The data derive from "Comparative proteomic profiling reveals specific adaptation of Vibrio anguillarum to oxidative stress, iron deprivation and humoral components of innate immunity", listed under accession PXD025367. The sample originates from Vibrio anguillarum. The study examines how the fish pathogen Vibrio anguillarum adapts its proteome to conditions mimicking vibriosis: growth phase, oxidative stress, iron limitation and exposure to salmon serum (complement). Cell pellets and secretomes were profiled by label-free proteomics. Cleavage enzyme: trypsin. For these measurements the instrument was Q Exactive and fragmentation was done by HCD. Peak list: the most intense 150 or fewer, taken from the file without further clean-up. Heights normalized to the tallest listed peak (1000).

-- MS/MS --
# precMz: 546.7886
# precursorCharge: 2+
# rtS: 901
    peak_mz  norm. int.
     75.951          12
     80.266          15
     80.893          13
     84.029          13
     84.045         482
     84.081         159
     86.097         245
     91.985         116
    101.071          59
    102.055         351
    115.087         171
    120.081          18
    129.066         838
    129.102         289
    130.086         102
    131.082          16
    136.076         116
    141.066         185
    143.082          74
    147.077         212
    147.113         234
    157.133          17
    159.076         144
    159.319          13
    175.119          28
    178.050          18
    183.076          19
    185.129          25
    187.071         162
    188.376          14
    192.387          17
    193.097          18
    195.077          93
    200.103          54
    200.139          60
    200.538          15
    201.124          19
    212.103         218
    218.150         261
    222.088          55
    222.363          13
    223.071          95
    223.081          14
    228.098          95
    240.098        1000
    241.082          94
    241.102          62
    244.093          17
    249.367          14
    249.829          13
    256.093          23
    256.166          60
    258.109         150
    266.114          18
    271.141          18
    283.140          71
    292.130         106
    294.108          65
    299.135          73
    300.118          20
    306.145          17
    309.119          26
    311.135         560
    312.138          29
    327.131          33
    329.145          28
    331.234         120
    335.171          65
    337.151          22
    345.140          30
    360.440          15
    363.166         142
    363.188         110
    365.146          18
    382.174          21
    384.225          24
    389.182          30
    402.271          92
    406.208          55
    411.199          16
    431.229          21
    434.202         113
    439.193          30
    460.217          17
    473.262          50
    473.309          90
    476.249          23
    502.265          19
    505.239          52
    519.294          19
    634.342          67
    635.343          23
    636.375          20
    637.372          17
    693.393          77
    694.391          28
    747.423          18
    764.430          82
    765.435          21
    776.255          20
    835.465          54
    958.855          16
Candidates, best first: {"EQAAGYAALAK": "firm, 99%"}
Molecular formula: C48H77N13O16
Calculated monoisotopic mass: 1091.5611 Da
Error: +1.4 ppm
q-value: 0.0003
Taxon: Vibrio anguillarum
Measured neutral mass: 1091.563 Da
Fragment matches: y1 (147.113), y2 (218.150), y3 (331.234), y4 (402.271), y5 (473.309), y6 (636.375), y7 (693.393), y8 (764.430), y9 (835.465), b2 (258.109), b3 (329.145), y1-H2O (129.102), y1-NH3 (130.086), y2-H2O (200.139), y2-NH3 (201.124), b2-H2O (240.098), b2-NH3 (241.082), b3-H2O (311.135), b4-H2O (382.174), b5-H2O (439.193), a1 (102.055), int AA-CO (115.087), int AG (129.066), int AA (143.082), int AL-CO (157.133), int AL (185.129), int QA (200.103), int AAL (256.166), int QAA (271.141), int AGY (292.130), int YAA (306.145), int AAGY (363.166), Imm-E-H2O (84.045), Imm-K-NH3 (84.081), Imm-L/I (86.097), Imm-Q (101.071), Imm-Y (136.076), b2-H2O M+1 (241.102), b3-H2O M+1 (312.138), y6 M+1 (637.372), y7 M+1 (694.391), y8 M+1 (765.435)